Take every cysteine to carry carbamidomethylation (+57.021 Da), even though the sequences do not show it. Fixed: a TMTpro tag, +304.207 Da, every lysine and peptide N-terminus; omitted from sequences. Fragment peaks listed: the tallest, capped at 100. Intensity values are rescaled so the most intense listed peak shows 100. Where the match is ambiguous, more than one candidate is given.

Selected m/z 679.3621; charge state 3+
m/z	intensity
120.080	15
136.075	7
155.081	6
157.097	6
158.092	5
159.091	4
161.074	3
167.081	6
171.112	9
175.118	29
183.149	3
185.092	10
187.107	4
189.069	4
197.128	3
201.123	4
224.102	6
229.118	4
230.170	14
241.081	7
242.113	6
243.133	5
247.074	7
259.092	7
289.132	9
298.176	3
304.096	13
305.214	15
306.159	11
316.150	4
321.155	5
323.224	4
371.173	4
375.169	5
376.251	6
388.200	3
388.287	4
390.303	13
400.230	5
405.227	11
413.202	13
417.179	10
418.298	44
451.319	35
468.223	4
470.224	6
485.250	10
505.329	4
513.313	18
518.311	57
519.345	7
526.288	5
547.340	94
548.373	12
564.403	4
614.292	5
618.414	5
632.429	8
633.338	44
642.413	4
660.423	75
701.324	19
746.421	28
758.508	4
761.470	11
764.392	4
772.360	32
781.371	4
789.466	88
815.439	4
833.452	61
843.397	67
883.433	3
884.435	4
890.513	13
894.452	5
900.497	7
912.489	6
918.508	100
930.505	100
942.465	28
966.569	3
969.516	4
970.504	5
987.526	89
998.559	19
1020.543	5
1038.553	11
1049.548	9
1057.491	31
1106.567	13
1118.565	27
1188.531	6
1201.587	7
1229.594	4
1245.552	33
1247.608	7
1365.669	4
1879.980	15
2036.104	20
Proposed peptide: IELEEMGPSLDLVMR, 99%
Elemental formula: C82[13C]7H151N19[15N]2O28S2 | Calculated mass: 2035.0654 Da | Share of listed intensity explained: 67% | Cleavages seen: 14 of 14 | From protein: Ribosome production factor 2 homolog (Rpf2, Q9JJ80) | Location: 212-226 | Species: Mus musculus
Peaks accounted for:
mz,ion
155.081,internal GP
157.097,internal PS-CO
158.092,y1-NH3
161.074,internal MG-CO
167.081,internal PS-H2O
175.118,y1
185.092,internal PS
189.069,internal MG
201.123,internal SL
224.102,internal GPS-H2O
229.118,internal LD
241.081,internal EE-H2O
242.113,internal GPS
243.133,internal EL
259.092,internal EE
289.132,y2-NH3
298.176,internal PSL
305.214,cleaved tag
306.159,y2
316.150,internal SLD
388.200,y3-NH3
390.303,a1
405.227,y3
413.202,internal PSLD
418.298,b1
518.311,y4
519.345,a2
526.288,internal PSLDL
547.340,b2
632.429,a3
633.338,y5
642.413,b3-H2O
660.423,b3
746.421,y6
761.470,a4
789.466,b4
815.439,y7-H2O
833.452,y7
890.513,a5
900.497,b5-H2O
912.489,y8-H2O
918.508,b5
930.505,y8
969.516,y9-H2O
970.504,y9-NH3
987.526,y9
1049.548,b6
1106.567,b7
1118.565,y10
1229.594,y11-H2O
1247.608,y11

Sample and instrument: Species sampled: Mus musculus. Protein digestion was performed with trypsin. Spectra were acquired on Orbitrap Fusion Lumos.